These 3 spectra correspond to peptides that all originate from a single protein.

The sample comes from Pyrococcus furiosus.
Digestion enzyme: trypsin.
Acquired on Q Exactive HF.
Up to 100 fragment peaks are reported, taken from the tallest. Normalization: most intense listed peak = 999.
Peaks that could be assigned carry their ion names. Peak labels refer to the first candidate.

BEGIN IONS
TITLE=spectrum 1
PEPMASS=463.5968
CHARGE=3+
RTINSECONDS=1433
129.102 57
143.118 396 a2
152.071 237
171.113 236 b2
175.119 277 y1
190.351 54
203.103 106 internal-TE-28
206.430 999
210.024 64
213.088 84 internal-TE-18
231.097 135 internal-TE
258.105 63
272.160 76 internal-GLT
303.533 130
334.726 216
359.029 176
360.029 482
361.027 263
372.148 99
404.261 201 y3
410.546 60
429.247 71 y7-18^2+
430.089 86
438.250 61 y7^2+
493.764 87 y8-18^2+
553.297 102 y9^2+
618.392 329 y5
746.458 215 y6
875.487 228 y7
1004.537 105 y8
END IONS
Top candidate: LGLTEEQTITKR
Posterior probability: 99%

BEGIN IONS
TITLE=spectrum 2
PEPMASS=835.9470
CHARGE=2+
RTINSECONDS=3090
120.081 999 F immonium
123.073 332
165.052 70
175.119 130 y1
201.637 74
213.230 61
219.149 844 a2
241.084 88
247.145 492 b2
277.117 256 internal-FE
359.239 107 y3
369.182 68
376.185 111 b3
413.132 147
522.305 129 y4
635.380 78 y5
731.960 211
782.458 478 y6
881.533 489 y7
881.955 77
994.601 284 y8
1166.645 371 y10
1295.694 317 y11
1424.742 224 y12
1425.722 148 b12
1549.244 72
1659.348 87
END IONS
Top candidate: VFEEGDIVFLYIAR
Posterior probability: 99%

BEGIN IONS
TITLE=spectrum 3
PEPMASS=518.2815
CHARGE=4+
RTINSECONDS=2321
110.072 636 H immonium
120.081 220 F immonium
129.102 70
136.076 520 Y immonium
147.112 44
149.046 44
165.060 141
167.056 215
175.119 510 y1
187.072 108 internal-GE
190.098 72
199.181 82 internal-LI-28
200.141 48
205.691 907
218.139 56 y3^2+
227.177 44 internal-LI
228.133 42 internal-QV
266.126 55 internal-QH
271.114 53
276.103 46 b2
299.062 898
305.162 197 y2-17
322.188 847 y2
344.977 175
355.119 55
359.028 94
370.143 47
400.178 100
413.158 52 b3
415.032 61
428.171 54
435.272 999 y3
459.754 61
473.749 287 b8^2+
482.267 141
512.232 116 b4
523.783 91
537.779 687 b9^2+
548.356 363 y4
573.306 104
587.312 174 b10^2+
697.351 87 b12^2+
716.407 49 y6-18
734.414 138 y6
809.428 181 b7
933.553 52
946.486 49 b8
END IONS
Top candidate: M[Oxidation]QHVIALHQVYGELIFR
Posterior probability: 99%

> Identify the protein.
ASCH domain-containing protein (PF1155, Q8U1Q0).

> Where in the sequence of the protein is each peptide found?
MQHVIALHQVYGELIFR (1-17), VFEEGDIVFLYIAR (29-42), LGLTEEQTITKR (55-66).

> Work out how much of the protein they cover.
In residues: 43 of 175, or 25%.